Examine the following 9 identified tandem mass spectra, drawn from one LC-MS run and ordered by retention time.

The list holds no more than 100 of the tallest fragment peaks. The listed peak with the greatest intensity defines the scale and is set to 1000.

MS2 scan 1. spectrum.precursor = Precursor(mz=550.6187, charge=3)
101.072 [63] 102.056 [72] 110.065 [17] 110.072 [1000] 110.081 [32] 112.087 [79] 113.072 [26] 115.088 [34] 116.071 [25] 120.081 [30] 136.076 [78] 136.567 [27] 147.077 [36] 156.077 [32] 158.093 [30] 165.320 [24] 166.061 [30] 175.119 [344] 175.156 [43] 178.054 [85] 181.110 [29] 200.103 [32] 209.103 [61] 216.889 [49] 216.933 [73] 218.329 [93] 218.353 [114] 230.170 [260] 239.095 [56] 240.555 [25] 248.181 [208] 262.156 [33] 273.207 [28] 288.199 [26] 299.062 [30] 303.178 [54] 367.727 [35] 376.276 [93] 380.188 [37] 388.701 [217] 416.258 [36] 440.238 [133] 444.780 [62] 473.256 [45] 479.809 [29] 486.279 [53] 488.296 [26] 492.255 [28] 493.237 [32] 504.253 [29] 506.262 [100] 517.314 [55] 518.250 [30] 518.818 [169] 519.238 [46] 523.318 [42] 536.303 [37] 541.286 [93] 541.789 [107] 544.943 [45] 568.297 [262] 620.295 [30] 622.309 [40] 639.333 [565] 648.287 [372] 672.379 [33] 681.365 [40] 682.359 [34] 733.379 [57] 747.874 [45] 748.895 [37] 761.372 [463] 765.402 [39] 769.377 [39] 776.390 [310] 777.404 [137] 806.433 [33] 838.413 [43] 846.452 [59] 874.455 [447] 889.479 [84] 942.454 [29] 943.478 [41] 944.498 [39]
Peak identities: y1 at 175.119, y2 at 303.178, y3 at 440.238, y4 at 568.297, y5 at 639.333, y6 at 776.390, y6++ at 388.701, y7 at 889.479, b3 at 648.287, b4 at 761.372, b5 at 874.455, b6++ at 506.262, y1-NH3 at 158.093, y5-NH3 at 622.309, y6-NH3++ at 380.188, a3 at 620.295, a4 at 733.379, precursor-NH3+++ at 544.943, int(HA-CO) at 181.110, int(AQ) at 200.103, int(HA) at 209.103, immonium Q at 101.072, immonium E at 102.056, immonium H at 110.072, immonium R-NH3 at 112.087, whole tag at 230.170
Interpretation: (tmt)-C(cam)EELLHAQHQR
Assignment confidence: 99%
Other possibilities: nothing close
Modifications: a TMT 6/10/11-plex tag on the N-terminus and carbamidomethylation on C1 | Molecular formula: C66[13C]4H113N22[15N]O21S

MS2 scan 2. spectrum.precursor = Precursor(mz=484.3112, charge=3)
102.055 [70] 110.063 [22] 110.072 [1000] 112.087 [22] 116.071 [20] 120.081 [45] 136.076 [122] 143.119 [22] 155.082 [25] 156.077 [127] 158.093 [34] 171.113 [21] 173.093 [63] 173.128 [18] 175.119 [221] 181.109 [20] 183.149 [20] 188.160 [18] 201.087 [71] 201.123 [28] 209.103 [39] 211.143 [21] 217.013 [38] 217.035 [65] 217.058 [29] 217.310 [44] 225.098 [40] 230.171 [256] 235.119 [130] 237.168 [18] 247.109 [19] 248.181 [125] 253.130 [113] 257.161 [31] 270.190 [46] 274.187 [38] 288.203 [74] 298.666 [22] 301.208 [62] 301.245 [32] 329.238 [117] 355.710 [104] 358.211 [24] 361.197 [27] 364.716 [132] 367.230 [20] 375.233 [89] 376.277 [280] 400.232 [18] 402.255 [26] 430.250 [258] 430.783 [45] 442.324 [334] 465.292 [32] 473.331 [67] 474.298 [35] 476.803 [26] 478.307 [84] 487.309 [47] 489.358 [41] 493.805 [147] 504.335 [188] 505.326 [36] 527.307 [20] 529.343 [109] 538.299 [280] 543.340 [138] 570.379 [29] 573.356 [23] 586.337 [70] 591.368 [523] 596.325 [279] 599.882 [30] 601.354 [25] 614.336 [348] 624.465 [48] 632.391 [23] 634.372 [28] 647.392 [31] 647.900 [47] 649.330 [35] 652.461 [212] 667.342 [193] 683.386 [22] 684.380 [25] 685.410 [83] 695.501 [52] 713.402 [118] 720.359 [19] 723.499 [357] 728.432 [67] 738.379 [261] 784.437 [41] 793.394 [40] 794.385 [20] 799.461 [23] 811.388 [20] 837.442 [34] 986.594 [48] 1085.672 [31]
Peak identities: y1 at 376.277, y2 at 504.335, y3 at 591.368, y4 at 728.432, y4++ at 364.716, y5 at 799.461, y5++ at 400.232, b1 at 329.238, b2 at 442.324, b4 at 652.461, b5 at 723.499, b6++ at 430.783, b7++ at 474.298, y2-NH3 at 487.309, y3-H2O at 573.356, y4-H2O++ at 355.710, b7-H2O++ at 465.292, a1 at 301.245, a4 at 624.465, a5 at 695.501, precursor-H2O+++ at 478.307, immonium H at 110.072, whole tag at 230.171
Interpretation: (tmt)-VLPLAHSQK(tmt)
Assignment confidence: 99%
Other possibilities: nothing close
Modifications: a TMT 6/10/11-plex tag on the N-terminus and a TMT 6/10/11-plex tag on K9 | Molecular formula: C61[13C]8H117N15[15N]2O16
Probable co-eluting peptide: (tmt)-AEPSVAEYTVR (3+, m/z 484.26): y1 at 175.119, y2 at 274.187, y3 at 375.233, b2 at 430.250, b3 at 527.307, y4 at 538.299, b4 at 614.336, y5 at 667.342, b5 at 713.402, y6 at 738.379, b6 at 784.437

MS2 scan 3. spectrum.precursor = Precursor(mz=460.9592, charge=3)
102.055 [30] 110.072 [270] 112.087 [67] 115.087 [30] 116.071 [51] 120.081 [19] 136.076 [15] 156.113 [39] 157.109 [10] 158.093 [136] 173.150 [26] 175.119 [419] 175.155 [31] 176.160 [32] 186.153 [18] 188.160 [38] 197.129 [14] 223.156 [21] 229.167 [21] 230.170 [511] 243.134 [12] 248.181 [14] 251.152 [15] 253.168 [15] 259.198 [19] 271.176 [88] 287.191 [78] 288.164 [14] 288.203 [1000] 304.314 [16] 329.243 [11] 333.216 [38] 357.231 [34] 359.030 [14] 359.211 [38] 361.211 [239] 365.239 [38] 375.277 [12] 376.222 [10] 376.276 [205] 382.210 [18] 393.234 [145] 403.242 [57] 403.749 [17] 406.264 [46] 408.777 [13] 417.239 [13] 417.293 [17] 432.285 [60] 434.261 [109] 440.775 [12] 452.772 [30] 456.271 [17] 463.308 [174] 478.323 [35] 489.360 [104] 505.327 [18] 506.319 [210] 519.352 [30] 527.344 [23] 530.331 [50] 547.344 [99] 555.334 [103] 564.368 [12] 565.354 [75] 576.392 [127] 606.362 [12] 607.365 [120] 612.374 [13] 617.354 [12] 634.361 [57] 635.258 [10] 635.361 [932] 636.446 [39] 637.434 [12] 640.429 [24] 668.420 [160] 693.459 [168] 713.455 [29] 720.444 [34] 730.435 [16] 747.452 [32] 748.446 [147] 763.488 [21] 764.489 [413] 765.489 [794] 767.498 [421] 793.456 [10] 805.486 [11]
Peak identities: y1 at 376.276, y2 at 463.308, y3 at 576.392, y4 at 713.455, y4++ at 357.231, b1 at 359.211, b2 at 456.271, b3 at 555.334, b4 at 668.420, b5 at 805.486, b5++ at 403.242, y2-H2O++ at 223.156, a3 at 527.344, immonium E at 102.055, immonium H at 110.072, whole tag at 230.170
Interpretation: (tmt)-EPVIHISK(tmt)
Assignment confidence: 90%
Other possibilities: nothing close
Modifications: a TMT 6/10/11-plex tag on the N-terminus and a TMT 6/10/11-plex tag on K8 | Molecular formula: C58[13C]8H111N13[15N]2O16

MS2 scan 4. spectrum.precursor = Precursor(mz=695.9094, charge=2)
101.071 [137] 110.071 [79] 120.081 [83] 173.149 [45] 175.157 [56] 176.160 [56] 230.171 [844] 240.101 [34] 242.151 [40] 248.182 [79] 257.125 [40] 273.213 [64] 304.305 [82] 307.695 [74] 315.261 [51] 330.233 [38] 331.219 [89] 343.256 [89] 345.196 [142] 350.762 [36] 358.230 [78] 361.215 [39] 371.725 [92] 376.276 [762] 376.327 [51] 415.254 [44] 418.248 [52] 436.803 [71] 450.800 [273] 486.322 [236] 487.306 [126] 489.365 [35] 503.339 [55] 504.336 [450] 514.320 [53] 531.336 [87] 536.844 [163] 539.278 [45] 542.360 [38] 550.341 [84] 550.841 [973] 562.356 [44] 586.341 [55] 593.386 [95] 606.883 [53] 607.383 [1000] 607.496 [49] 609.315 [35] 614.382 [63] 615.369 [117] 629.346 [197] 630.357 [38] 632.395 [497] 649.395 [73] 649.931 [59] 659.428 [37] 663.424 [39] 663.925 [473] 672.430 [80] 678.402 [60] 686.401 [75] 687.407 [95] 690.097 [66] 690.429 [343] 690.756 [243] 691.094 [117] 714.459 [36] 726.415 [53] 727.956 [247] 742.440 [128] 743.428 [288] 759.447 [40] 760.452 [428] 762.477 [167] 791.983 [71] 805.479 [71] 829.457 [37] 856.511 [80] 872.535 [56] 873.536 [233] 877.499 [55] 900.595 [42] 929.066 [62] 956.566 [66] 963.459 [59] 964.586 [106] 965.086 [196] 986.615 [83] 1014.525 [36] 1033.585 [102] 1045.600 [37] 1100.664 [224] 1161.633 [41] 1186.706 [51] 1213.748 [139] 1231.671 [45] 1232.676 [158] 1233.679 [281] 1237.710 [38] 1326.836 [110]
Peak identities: y1 at 376.276, y2 at 562.356, y3 at 649.395, y4 at 762.477, y5 at 877.499, y7 at 1033.585, b1 at 358.230, b2 at 415.254, b3 at 514.320, b4 at 629.346, b5 at 742.440, b6 at 829.457, a1 at 330.233, a3 at 486.322, precursor-NH3++ at 687.407, immonium Q at 101.071, whole tag at 230.171
Interpretation: (tmt)-QGVDLSWK(tmt)
Assignment confidence: 99%
Other possibilities: nothing close
Modifications: a TMT 6/10/11-plex tag on the N-terminus and a TMT 6/10/11-plex tag on K8 | Molecular formula: C58[13C]8H105N13[15N]2O17
Probable co-eluting peptide: (tmt)-LK(tmt)AEAELLQQQK(tmt) (3+, m/z 696.10): y2 at 504.336, y3 at 632.395, y4 at 760.452, y5 at 873.536, b4 at 900.595, y6 at 986.615, y8 at 1186.706, b8 at 1326.836

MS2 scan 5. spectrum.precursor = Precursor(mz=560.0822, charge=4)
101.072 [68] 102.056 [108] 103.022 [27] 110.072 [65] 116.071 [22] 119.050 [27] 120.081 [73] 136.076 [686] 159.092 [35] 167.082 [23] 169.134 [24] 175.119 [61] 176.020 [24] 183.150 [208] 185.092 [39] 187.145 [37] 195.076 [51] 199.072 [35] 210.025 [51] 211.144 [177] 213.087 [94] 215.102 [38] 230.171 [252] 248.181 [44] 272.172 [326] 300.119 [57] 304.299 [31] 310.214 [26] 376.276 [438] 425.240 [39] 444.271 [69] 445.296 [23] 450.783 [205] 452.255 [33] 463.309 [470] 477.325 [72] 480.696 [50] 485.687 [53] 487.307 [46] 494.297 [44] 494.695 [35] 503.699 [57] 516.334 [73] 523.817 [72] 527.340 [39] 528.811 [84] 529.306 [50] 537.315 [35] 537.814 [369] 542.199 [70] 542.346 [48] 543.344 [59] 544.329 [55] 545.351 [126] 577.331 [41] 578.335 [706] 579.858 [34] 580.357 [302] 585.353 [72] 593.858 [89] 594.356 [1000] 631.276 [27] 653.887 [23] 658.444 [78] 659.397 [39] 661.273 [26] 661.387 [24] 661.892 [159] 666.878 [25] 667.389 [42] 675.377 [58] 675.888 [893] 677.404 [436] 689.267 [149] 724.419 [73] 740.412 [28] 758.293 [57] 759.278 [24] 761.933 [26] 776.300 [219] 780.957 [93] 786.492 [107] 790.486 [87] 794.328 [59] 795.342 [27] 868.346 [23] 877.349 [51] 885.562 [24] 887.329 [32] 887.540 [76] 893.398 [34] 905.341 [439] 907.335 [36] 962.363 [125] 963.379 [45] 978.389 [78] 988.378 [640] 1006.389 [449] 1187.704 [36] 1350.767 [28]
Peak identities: y1 at 376.276, y2 at 463.309, y3 at 578.335, y4 at 677.404, y5 at 790.486, y6 at 887.540, y6++ at 444.271, b4++ at 450.783, b5++ at 494.297, b6++ at 537.814, b7 at 1187.704, b7++ at 594.356, b8 at 1350.767, b8++ at 675.888, b9++ at 724.419, b10++ at 780.957, y2-H2O at 445.296, y4-H2O at 659.397, b6-H2O++ at 528.811, b6-NH3++ at 529.306, b7-H2O++ at 585.353, b8-H2O++ at 666.878, int(PL-CO) at 183.150, int(PD-CO) at 185.092, int(PL) at 211.144, int(PD) at 213.087, int(VD) at 215.102, int(PDS) at 300.119, int(PLV) at 310.214, int(PLVD) at 425.240, immonium Y at 136.076, whole tag at 230.171
Interpretation: (tmt)-TK(tmt)PDSSLYPLVDSK(tmt)
Assignment confidence: 99%
Other possibilities: nothing close
Modifications: a TMT 6/10/11-plex tag on the N-terminus, a TMT 6/10/11-plex tag on K2 and a TMT 6/10/11-plex tag on K14 | Molecular formula: C93[13C]12H172N19[15N]3O30

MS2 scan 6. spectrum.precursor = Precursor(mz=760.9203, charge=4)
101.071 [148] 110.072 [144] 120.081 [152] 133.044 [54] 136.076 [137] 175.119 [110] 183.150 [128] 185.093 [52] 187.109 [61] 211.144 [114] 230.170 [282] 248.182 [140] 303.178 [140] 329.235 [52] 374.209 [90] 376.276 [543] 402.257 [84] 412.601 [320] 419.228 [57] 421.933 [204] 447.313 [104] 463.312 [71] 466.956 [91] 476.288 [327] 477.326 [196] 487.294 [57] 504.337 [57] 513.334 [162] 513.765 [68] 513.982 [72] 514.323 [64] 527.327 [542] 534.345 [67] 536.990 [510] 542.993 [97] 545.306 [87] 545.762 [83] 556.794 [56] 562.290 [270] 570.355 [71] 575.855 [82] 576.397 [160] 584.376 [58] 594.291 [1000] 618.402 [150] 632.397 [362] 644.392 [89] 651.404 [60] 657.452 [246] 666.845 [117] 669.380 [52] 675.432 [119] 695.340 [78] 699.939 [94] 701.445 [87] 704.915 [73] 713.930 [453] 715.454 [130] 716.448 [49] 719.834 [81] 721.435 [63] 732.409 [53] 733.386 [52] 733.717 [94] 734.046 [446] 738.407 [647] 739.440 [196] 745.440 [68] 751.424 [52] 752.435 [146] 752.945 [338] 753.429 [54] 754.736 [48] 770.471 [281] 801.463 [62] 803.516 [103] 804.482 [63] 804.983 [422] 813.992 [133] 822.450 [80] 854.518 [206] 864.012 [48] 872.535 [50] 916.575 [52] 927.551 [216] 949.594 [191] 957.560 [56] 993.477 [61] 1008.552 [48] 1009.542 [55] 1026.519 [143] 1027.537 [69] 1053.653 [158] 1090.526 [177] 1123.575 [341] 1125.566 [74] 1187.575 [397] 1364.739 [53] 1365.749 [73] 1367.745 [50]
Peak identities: y1 at 175.119, y2 at 303.178, y4 at 545.306, y8 at 993.477, y9 at 1090.526, y9++ at 545.762, y10 at 1187.575, y10++ at 594.291, b3++ at 402.257, b5 at 1053.653, b5++ at 527.327, b6++ at 575.855, b7++ at 632.397, b7+++ at 421.933, b8++ at 713.930, b8+++ at 476.288, b9++ at 770.471, b9+++ at 513.982, b10++ at 813.992, b10+++ at 542.993, b12++ at 927.551, y9-CH4SO at 1026.519, y9-CH4SO++ at 513.765, y10-CH4SO at 1123.575, y10-CH4SO++ at 562.290, b8-H2O++ at 704.915, b10-H2O++ at 804.983, b11-H2O++ at 854.518, int(PIY) at 374.209, int(PIYI) at 487.294, immonium Q at 101.071, immonium H at 110.072, immonium Y at 136.076, whole tag at 230.170
Interpretation: (tmt)-K(tmt)TDLHPIYISVQPPSM(ox)DVLEQR
Assignment confidence: 99%
Other possibilities: nothing close
Modifications: a TMT 6/10/11-plex tag on the N-terminus, a TMT 6/10/11-plex tag on K1 and oxidation on M16 | Molecular formula: C130[13C]8H224N32[15N]2O40S

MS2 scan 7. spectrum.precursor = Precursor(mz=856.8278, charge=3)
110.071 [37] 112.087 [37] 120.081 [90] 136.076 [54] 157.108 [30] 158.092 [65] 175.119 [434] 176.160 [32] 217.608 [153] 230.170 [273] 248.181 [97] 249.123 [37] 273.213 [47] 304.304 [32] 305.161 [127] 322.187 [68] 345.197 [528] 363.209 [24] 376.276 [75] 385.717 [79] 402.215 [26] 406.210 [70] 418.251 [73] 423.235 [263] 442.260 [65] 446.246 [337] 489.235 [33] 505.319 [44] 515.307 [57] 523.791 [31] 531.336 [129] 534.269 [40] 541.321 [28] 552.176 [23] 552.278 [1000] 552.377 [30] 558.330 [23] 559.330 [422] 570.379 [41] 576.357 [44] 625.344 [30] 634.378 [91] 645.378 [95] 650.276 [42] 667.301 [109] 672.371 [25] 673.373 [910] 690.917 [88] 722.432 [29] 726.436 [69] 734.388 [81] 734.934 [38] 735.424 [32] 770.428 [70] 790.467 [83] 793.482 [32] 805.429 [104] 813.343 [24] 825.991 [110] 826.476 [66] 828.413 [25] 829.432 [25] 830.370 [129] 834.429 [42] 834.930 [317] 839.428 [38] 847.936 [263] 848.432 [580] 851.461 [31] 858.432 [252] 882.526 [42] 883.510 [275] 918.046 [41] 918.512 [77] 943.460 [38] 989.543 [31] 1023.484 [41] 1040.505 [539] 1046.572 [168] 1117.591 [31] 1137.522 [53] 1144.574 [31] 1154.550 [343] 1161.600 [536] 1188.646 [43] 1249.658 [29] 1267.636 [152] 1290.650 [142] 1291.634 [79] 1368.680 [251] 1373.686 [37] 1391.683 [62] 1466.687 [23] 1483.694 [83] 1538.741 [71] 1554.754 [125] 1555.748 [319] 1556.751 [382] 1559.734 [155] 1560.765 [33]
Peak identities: y1 at 376.276, y2 at 505.319, y5 at 734.388, y6 at 805.429, y7 at 918.512, y8 at 989.543, y10 at 1188.646, y13++ at 770.428, b7++ at 634.378, b8++ at 690.917, b9++ at 726.436, b10++ at 790.467, b11++ at 825.991, b12++ at 882.526, b13++ at 918.046, immonium H at 110.071, whole tag at 230.170
Interpretation: (tmt)-K(tmt)EELATHLAQAIAGGDEK(tmt)
Assignment confidence: 90%
Other possibilities: nothing close
Modifications: a TMT 6/10/11-plex tag on the N-terminus, a TMT 6/10/11-plex tag on K1 and a TMT 6/10/11-plex tag on K18 | Molecular formula: C104[13C]12H193N26[15N]3O35
Probable co-eluting peptide: (tmt)-DTINPLYDETFR (2+, m/z 856.94): y1 at 175.119, y2 at 322.187, y3 at 423.235, b2 at 446.246, y4 at 552.278, b3 at 559.330, b4 at 673.373, y6 at 830.370, b6 at 883.510, y7 at 943.460, y8 at 1040.505, b7 at 1046.572, y9 at 1154.550, b8 at 1161.600, y10 at 1267.636, b9 at 1290.650, y11 at 1368.680

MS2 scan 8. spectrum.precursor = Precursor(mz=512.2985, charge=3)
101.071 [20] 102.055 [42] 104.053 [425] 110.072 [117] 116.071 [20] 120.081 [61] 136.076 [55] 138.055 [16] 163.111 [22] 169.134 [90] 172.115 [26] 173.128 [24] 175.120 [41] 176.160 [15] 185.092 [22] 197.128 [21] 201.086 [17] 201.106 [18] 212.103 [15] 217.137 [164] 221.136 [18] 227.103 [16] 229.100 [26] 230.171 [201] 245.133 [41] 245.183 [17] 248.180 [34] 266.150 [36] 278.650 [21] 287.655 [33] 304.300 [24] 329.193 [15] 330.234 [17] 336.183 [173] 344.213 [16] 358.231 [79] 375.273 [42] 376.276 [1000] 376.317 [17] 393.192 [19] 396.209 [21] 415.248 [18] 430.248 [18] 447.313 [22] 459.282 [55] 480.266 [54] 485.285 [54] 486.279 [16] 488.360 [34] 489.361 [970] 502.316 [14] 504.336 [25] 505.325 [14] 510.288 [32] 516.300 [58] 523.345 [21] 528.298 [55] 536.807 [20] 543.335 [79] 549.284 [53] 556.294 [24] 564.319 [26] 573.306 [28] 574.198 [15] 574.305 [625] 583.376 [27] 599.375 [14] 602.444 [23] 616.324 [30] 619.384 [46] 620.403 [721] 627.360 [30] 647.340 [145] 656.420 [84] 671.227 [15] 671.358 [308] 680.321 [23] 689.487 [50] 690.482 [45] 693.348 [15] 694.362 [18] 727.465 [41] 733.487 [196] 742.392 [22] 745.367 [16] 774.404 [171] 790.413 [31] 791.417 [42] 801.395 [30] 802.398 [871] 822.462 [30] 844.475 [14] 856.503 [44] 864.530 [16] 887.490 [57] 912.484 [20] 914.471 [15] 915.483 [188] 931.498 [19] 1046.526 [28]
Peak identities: y1 at 376.276, y2 at 489.361, y2++ at 245.183, y3 at 620.403, y4 at 733.487, y5 at 864.530, b1 at 358.231, b2 at 459.282, b3 at 574.305, b4 at 671.358, b5 at 802.398, b6 at 915.483, b7 at 1046.526, b3-H2O at 556.294, a1 at 330.234, a5 at 774.404, a6 at 887.490, int(PM-CO) at 201.106, int(MI-CO) at 217.137, int(PM) at 229.100, int(MI) at 245.133, immonium Q at 101.071, immonium M at 104.053, whole tag at 230.171
Interpretation: (tmt)-QTDPMIMLK(tmt)
Assignment confidence: 99%
Other possibilities: nothing close
Modifications: a TMT 6/10/11-plex tag on the N-terminus and a TMT 6/10/11-plex tag on K9 | Molecular formula: C62[13C]8H121N13[15N]2O18S2

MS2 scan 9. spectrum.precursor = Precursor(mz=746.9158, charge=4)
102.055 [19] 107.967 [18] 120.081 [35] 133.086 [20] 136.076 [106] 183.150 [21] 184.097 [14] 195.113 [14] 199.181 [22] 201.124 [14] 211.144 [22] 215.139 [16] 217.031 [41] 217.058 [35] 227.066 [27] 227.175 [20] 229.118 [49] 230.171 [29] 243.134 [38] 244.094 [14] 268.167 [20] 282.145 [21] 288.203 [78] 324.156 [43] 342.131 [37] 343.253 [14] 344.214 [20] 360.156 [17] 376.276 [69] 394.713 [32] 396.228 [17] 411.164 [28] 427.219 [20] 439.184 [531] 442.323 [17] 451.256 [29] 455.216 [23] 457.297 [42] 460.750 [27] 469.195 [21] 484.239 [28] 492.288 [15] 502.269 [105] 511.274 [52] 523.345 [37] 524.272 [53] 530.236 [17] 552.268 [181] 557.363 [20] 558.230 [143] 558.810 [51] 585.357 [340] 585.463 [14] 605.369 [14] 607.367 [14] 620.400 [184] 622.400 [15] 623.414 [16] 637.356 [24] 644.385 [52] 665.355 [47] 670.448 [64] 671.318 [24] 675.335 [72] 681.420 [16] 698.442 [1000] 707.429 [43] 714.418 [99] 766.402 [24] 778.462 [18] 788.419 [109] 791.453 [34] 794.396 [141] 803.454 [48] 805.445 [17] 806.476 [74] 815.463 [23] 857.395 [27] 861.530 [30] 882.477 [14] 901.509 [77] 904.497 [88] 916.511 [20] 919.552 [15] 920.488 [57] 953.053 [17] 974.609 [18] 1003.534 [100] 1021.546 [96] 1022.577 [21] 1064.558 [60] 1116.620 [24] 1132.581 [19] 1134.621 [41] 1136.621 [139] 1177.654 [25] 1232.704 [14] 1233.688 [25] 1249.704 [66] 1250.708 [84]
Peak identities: y2 at 288.203, y6 at 714.418, y7 at 815.463, y8 at 916.511, y9 at 1003.534, y9++ at 502.269, y10 at 1132.581, y17++ at 904.497, b4 at 675.335, b5 at 788.419, b6 at 901.509, b7 at 1064.558, b8 at 1177.654, immonium E at 102.055, immonium Y at 136.076, whole tag at 230.171
Interpretation: (tmt)-EGMQLIYLPPSPLLAESTTPITDIR
Assignment confidence: 90%
Other possibilities: nothing close
Modifications: a TMT 6/10/11-plex tag on the N-terminus | Molecular formula: C132[13C]4H223N30[15N]O41S

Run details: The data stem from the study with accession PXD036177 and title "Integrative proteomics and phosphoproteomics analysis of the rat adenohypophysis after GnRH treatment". Source organism: Rattus norvegicus. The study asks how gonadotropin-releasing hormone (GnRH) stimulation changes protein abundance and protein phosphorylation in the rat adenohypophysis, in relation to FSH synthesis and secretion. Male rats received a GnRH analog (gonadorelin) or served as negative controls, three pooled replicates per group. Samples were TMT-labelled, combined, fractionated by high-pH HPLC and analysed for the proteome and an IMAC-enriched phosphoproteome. The sample: material: adenohypophysis; multiplexed conditions: negative control and GnRH (gonadorelin) treated. The digestion used trypsin. Mass spectrometer: Q Exactive HF. Fragmentation method: HCD.